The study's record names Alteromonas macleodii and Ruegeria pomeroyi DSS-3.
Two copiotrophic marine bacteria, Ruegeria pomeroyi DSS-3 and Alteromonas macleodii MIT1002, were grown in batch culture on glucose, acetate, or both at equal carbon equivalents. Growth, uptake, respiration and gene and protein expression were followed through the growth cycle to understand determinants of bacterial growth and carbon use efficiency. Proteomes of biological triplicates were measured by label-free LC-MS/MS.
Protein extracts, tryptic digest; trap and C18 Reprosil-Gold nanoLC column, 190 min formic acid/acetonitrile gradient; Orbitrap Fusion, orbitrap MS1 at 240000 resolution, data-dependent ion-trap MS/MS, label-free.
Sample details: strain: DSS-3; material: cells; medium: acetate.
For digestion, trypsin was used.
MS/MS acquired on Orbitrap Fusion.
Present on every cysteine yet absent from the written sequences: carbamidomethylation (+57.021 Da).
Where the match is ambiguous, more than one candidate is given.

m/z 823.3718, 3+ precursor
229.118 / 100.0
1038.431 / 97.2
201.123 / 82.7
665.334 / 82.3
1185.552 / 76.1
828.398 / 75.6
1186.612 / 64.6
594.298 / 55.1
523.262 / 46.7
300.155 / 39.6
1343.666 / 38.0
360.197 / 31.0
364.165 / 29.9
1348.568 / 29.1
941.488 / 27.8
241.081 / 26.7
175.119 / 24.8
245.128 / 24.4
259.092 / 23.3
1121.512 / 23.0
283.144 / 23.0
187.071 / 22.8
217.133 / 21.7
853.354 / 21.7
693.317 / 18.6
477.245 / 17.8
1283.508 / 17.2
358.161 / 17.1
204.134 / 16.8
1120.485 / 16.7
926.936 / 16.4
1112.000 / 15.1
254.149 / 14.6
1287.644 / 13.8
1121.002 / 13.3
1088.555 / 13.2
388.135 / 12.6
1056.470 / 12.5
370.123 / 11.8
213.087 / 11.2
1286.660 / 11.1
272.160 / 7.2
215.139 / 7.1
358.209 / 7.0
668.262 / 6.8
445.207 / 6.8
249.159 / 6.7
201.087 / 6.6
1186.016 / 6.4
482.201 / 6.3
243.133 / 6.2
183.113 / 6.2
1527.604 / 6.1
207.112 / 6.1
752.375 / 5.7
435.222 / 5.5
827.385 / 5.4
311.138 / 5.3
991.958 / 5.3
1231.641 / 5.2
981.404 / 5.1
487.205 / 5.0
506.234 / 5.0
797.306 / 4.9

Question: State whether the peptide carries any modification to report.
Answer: Nope.

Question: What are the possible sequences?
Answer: VEEEEAEDGHGTPFLYAAYGGAR, probability 99%

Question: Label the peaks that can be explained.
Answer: 175.119 is y1; 201.087 is internal EA; 201.123 is a2; 217.133 is internal PF-CO; 229.118 is b2; 241.081 is internal EE-H2O; 245.128 is internal PF; 259.092 is internal EE; 358.161 is b3; 358.209 is internal PFL; 360.197 is y4; 370.123 is internal EEE-H2O; 388.135 is internal EEE; 487.205 is b4; 506.234 is y5-NH3; 523.262 is y5; 594.298 is y6; 665.334 is y7; 828.398 is y8; 926.936 is y18(2+); 941.488 is y9; 1088.555 is y10; 1112.000 is b21(2+); 1120.485 is y21(2+); 1283.508 is b12; 1286.660 is y12; 1343.666 is y13; 1527.604 is b14
Probably co-isolated: EGIYFGQCSELCGK (2+), giving 187.071 is b2; 204.134 is y2; 300.155 is b3; 364.165 is y3; 477.245 is y4; 853.354 is y7; 1038.431 is y9; 1348.568 is y11